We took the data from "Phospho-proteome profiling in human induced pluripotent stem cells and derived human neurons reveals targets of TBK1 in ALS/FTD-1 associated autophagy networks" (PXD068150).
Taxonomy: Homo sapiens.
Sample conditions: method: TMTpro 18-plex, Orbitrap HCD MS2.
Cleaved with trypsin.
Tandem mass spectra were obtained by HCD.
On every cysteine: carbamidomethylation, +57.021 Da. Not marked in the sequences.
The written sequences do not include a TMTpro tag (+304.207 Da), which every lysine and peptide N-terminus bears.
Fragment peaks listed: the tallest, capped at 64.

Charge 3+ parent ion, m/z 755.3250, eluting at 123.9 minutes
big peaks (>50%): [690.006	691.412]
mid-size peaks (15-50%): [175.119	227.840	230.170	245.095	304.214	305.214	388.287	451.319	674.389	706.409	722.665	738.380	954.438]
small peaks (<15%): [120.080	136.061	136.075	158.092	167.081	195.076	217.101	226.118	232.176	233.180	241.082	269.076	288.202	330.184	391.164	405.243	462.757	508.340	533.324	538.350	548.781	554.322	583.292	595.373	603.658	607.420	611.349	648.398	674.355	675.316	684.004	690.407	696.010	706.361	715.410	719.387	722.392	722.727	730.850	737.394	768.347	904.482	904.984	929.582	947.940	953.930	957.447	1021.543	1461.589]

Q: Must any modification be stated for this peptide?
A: Yes; phosphorylation on S5 and phosphorylation on S7.

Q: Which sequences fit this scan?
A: LDADS(+79.97)DS(+79.97)GDDSDKR (prob. 0.99)

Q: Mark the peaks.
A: 158.092 = y1-NH3, 175.119 = y1, 304.214 = y2²⁺, 305.214 = intact tag, 405.243 = y4²⁺, 462.757 = y5²⁺, 533.324 = b2, 548.781 = y7²⁺, 583.292 = y8-H3PO4²⁺, 607.420 = y2, 719.387 = b4, 722.665 = precursor-H3PO4³⁺

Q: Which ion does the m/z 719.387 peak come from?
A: At m/z 719.387 the ion is b4, which denotes the first 4 residues (LDAD), charge 1+.

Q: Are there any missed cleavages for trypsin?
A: Yes; the enzyme missed 1, after K13.

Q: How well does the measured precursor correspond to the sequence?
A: Calculation gives m/z 755.3253, hence an error of -0.4 ppm.

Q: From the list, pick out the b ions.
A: b2 and b4.